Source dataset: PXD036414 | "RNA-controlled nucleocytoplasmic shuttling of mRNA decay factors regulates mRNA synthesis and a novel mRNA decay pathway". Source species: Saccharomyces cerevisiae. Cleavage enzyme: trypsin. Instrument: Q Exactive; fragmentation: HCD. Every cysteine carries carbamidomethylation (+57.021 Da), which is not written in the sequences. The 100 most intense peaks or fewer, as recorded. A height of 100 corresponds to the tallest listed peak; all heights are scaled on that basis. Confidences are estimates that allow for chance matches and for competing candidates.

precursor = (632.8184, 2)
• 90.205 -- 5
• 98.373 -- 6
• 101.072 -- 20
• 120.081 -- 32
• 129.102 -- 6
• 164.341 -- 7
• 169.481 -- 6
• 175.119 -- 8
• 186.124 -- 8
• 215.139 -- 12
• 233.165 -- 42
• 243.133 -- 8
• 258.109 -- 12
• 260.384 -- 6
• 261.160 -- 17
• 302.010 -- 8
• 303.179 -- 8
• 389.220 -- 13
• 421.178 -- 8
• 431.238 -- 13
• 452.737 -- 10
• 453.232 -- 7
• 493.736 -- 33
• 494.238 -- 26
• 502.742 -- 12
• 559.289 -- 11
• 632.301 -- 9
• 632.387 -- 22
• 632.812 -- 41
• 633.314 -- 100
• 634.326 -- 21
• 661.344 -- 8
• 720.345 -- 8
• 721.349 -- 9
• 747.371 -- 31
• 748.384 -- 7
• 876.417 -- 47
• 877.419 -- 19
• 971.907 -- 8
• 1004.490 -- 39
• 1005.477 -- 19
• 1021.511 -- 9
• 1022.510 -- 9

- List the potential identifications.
  FLQESTQQQR
Conf.: 99%
Also possible: none in contention

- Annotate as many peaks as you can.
  imm(Q) 101.072
imm(F) 120.081
y(1) 175.119
a(2) 233.165
internal QE 258.109
b(2) 261.160
y(2) 303.179
b(3) 389.220
y(3) 431.238
y(8)-H2O^2 493.736
y(8)-H2O^2 M+1 494.238
y(8)^2 502.742
y(4) 559.289
y(6) 747.371
y(7) 876.417
y(7) M+1 877.419
y(8) 1004.490

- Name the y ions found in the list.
  y1, y2, y3, y4, y6, y7 and y8.